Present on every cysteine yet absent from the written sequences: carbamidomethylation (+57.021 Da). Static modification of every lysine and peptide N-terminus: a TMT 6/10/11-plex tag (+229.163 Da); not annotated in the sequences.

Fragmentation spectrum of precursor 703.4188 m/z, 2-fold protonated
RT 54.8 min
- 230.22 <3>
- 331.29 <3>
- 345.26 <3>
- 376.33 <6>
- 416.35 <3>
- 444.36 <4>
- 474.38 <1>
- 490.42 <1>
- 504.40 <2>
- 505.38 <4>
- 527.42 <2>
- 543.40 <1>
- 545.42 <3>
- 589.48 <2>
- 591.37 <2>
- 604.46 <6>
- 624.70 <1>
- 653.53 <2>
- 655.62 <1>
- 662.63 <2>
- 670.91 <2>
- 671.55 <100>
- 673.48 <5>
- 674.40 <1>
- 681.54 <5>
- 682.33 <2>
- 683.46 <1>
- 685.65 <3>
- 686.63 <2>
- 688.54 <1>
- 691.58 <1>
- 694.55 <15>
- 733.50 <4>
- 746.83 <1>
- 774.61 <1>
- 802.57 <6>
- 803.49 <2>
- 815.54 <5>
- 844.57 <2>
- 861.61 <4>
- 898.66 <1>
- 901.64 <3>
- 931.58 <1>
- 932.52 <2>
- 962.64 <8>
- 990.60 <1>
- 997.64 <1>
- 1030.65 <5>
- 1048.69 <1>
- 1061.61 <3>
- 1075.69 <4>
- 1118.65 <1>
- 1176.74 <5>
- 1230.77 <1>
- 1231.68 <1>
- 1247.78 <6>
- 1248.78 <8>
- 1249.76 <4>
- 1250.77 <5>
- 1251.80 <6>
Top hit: TLTQEVEK
Confidence in the match: confident, 99%
Modified residues: only the fixed ones; Molecular formula: C56[13C]8H110N12[15N]2O20; Theoretical neutral mass: 1404.8230 Da; Precursor error: +0.0 ppm; Explained intensity: 31%; Bond coverage: 7 of 7; Source protein: ETS-related transcription factor Elf-1 (ELF1, P32519); Protein's organism: Homo sapiens; Neutral mass: 1404.823 Da; Stretches of unproven order: none
Identified fragments:
* 331.29 = b1
* 376.33 = y1
* 416.35 = a2
* 444.36 = b2
* 505.38 = y2
* 527.42 = b3-H2O
* 545.42 = b3
* 604.46 = y3
* 673.48 = b4
* 674.40 = b4 isotope
* 694.55 = precursor-H2O(2+)
* 733.50 = y4
* 802.57 = b5
* 803.49 = b5 isotope
* 861.61 = y5
* 901.64 = b6
* 962.64 = y6
* 1030.65 = b7
* 1075.69 = y7

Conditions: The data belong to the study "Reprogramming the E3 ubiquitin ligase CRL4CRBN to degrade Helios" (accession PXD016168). Sample: Homo sapiens. Experimental condition: run type: fraction series; strain: Jurkat; material: cells; health: T-cell acute lymphoblastic leukemia cell line; time: 4 hours; tmt channels: vehicle (DMSO) x3, ALV1 1 µM, ALV2 1 µM; fraction: 21. The proteins had been digested by trypsin. The spectra come from Orbitrap Fusion Lumos, and fragmentation was by CID. Fragment tolerance: 0.5 m/z.